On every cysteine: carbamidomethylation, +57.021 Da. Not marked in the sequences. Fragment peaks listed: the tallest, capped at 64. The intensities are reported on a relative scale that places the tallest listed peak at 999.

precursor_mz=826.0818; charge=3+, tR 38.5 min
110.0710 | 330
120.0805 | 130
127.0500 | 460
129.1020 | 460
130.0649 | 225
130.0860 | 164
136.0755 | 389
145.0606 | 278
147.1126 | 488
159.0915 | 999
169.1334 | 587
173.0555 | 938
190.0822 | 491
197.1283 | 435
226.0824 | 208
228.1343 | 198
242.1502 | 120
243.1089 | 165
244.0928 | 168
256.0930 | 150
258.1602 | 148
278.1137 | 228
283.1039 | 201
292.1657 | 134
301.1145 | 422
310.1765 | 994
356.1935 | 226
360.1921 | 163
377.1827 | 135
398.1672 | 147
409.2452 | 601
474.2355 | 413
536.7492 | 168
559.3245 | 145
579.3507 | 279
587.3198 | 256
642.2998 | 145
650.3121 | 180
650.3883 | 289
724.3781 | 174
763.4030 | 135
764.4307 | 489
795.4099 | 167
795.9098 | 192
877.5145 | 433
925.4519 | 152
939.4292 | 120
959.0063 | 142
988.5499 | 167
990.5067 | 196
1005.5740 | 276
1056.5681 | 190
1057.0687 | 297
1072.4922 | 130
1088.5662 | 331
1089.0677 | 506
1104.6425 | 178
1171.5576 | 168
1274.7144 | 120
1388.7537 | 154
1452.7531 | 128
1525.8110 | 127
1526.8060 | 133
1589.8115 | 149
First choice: GDQPVYNIHNSM(+15.99)VQLNAGIVYK
Estimated probability: 98%
Mods: oxidation on M12
Calculated monoisotopic mass: 2475.2216 Da
Precursor error: +0.8 ppm
Share of listed intensity explained: 76%
Cleavages seen: 15 of 21
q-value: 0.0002
Neutral mass: 2475.224 Da
Identified fragments: {"147.1126": "y1+", "310.1765": "y2+", "409.2452": "y3+", "579.3507": "y5+", "650.3883": "y6+", "764.4307": "y7+", "877.5145": "y8+", "1005.5740": "y9+", "1104.6425": "y10+", "1452.7531": "y13+", "1589.8115": "y14+", "795.4099": "y14++", "990.5067": "y17++", "1088.5662": "y19++", "173.0555": "b2+", "301.1145": "b3+", "398.1672": "b4+", "129.1020": "y1-H2O+", "130.0860": "y1-NH3+", "292.1657": "y2-H2O+", "988.5499": "y9-NH3+", "1274.7144": "y12-CH4SO+", "1388.7537": "y13-CH4SO+", "1525.8110": "y14-CH4SO+", "1056.5681": "y19-CH4SO++", "283.1039": "b3-H2O+", "145.0606": "a2+", "169.1334": "int(PV-CO)", "197.1283": "int(PV)", "228.1343": "int(NI)", "242.1502": "int(QL)", "243.1089": "int(NAG)", "244.0928": "int(DQ)", "278.1137": "int(YN)", "356.1935": "int(QLN)", "360.1921": "int(PVY)", "377.1827": "int(VYN)", "474.2355": "int(PVYN)", "587.3198": "int(PVYNI)", "724.3781": "int(PVYNIH)", "110.0710": "Imm-H", "136.0755": "Imm-Y", "795.9098": "y14++ iso1", "1057.0687": "y19-CH4SO++ iso1", "1089.0677": "y19++ iso1", "1526.8060": "y14-CH4SO+ iso1"}

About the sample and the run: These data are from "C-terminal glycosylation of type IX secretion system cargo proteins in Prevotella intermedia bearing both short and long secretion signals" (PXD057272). Sample from Prevotella intermedia ATCC 25611 = DSM 20706. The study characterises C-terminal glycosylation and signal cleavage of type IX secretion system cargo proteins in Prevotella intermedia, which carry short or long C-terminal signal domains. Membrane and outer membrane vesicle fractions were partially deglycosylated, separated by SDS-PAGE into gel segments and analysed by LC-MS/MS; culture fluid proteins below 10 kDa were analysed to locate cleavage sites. The sample: strain: ATCC 25611; medium: brain-heart infusion and tryptic soy broth with hemin, vitamin K and cysteine; time: 24 h growth. Digestion enzyme: trypsin. Mass spectrometer: Orbitrap Fusion Lumos.